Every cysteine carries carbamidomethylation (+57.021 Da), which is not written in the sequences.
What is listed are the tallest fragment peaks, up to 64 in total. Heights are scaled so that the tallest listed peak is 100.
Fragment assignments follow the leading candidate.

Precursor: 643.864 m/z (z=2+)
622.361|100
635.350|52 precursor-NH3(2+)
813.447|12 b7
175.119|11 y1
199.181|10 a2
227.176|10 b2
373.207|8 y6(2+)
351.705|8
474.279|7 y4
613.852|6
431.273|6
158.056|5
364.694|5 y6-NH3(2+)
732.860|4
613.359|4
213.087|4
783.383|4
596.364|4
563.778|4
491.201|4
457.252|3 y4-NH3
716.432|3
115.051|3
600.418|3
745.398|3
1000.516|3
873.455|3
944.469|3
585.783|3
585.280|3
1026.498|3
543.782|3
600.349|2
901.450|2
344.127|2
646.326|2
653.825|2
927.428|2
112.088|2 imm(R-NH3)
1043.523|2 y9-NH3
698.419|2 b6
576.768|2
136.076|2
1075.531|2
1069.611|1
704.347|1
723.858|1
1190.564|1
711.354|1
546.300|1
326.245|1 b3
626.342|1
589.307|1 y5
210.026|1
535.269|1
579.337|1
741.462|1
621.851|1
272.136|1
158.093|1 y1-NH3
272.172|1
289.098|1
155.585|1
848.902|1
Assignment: LIVTDRDGK(+43.01)AR, favoured
Observed mass: 1285.713 Da

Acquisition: In terms of species, the sample is from Candidatus Nitrospira inopinata. Cleaved with trypsin. Measured on Q Exactive HF (HCD).